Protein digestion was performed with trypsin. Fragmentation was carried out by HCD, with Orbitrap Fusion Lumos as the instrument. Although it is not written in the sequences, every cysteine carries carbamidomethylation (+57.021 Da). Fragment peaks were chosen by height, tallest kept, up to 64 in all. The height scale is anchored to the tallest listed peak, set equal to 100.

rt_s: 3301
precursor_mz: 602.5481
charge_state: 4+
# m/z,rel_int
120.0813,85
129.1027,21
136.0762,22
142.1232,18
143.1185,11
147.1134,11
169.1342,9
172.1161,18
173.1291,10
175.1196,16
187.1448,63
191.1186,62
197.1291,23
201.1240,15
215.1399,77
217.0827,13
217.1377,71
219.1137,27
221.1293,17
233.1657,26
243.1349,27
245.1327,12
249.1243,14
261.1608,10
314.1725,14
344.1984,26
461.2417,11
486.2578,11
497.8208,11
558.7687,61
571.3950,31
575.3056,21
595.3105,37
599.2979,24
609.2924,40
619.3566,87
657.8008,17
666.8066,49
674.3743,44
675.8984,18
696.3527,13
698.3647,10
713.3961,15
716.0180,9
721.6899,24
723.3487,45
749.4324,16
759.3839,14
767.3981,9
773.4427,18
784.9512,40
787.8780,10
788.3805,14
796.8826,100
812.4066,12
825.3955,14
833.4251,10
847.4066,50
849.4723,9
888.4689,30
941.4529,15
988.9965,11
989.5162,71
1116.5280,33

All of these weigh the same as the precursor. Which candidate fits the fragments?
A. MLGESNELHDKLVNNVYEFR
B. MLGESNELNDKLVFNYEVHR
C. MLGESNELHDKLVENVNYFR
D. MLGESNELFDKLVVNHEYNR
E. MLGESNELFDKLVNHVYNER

C
For the b and y ions, the match counts are 8 for A, 7 for B, 11 for C, 7 for D and 7 for E.

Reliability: 99%
Identified fragments: y1 = 175.1196, y4 = 599.2979, y5 = 698.3647, y6 = 812.4066, y7 = 941.4529, y12^2 = 767.3981, y14^2 = 888.4689, y16^2 = 988.9965, y18^3 = 721.6899, y19^3 = 759.3839, b2 = 245.1327, a2 = 217.1377, F immonium = 120.0813, Y immonium = 136.0762